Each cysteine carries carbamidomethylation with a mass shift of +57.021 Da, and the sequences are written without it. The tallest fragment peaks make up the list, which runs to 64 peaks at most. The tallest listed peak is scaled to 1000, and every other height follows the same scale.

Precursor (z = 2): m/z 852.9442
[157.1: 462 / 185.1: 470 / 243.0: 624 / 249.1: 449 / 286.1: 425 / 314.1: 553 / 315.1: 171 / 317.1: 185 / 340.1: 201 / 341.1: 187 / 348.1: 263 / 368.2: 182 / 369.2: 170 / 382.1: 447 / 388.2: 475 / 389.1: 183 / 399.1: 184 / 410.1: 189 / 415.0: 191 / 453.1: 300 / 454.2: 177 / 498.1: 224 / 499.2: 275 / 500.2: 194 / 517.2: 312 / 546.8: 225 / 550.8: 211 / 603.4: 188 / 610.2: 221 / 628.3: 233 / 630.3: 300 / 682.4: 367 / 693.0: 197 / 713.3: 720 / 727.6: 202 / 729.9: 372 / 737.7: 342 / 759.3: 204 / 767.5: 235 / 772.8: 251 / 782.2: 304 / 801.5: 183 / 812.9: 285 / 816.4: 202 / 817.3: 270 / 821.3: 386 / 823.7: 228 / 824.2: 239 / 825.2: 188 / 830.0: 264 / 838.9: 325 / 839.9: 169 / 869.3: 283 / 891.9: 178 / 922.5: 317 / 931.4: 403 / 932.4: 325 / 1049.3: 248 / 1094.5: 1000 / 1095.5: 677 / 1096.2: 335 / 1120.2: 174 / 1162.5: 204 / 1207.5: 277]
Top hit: AIAGNAIYDADIEAGIK 0.99
Modifications: none; Calculated mass: 1703.8730 Da; Error: +0.5 ppm; Cleavages seen: 10 of 16; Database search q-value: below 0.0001; Protein: Transaldolase (tal, Q118F4); Position in protein: 53-69; Neutral mass: 1703.874 Da; Order not shown by the fragments: A3-A6, A10-D11, G15-K17
Assigned peaks: y3+ = 317.1; y4+ = 388.2; y5+ = 517.2; y6+ = 630.3; y8+ = 816.4; y9+ = 931.4; y10+ = 1094.5; y11+ = 1207.5; y16++ = 817.3; b2+ = 185.1; b6+ = 498.1; y5-H2O+ = 499.2; b5-NH3+ = 410.1; a2+ = 157.1; a5+ = 399.1; y10+ isotope = 1095.5

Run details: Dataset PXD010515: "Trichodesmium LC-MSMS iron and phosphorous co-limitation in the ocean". Taxon: Trichodesmium erythraeum IMS101. Experimental condition: strain: IMS101. Cleavage enzyme: trypsin. Tandem mass spectra were obtained on Orbitrap Fusion. Fragment m/z values are accurate only to about 0.5.